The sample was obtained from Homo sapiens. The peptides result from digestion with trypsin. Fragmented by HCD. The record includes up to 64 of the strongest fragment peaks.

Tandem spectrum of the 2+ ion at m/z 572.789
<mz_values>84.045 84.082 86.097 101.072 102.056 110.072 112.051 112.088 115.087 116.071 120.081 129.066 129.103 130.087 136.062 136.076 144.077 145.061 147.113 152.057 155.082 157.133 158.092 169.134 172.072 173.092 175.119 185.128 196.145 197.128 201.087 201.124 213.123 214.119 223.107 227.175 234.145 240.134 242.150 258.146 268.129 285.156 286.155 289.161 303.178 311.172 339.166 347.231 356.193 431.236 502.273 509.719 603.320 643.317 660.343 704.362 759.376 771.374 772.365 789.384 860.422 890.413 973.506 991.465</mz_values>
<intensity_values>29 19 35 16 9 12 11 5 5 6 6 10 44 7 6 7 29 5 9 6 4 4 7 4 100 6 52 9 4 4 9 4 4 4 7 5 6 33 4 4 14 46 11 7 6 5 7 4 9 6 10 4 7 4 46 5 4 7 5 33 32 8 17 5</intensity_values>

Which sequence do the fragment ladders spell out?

Precursor m/z 572.789, charge 2+, neutral mass 1143.563 Da.

From the C-terminus, the y series, with water plus one proton (19.018) as its origin:
y1 175.119: +156.101 = R
y2 303.178: +128.059 = Q
y3 431.236: +128.058 = Q
y4 502.273: +71.037 = A
y5 603.320: +101.047 = T
y6 660.343: +57.023 = G
y7 789.384: +129.041 = E
y8 860.422: +71.038 = A
y9 973.506: +113.084 = L/I
From the last y ion up to MH+: 171.06 = a gap that fits G + N (order open)

b series from the N-terminal end, starting value H+ (1.007):
b? 172.072: +171.065 = a gap that fits G + N (order open)
b? 285.156: +113.084 = L/I
b? 356.193: +71.037 = A

Reading, N- to C-terminus: (171.065 Da)LAEGTAQQR (unresolved stretches are given as masses). Leu and Ile weigh the same, so both are written L.

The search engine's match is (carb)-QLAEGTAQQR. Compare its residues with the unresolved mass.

(carb)-Q accounts for the 171.065 gap (calc. 171.064).
Whole peptide: calculated 1143.563 Da, measured 1143.563.

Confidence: very high
Ions assigned:
m/z 175.119: y1
m/z 303.178: y2
m/z 431.236: y3
m/z 502.273: y4
m/z 603.320: y5
m/z 660.343: y6
m/z 789.384: y7
m/z 860.422: y8
m/z 973.506: y9
m/z 172.072: b1
m/z 285.156: b2
m/z 356.193: b3
m/z 158.092: y1-NH3
m/z 771.374: y7-H2O
m/z 772.365: y7-NH3
m/z 268.129: b2-NH3
m/z 339.166: b3-NH3
m/z 144.077: a1
m/z 155.082: internal TA-H2O
m/z 157.133: internal LA-CO
m/z 173.092: internal TA
m/z 185.128: internal LA
m/z 201.087: internal AE
m/z 84.045: imm E-H2O
m/z 86.097: imm L/I
m/z 101.072: imm Q
m/z 102.056: imm E
m/z 112.088: imm R-NH3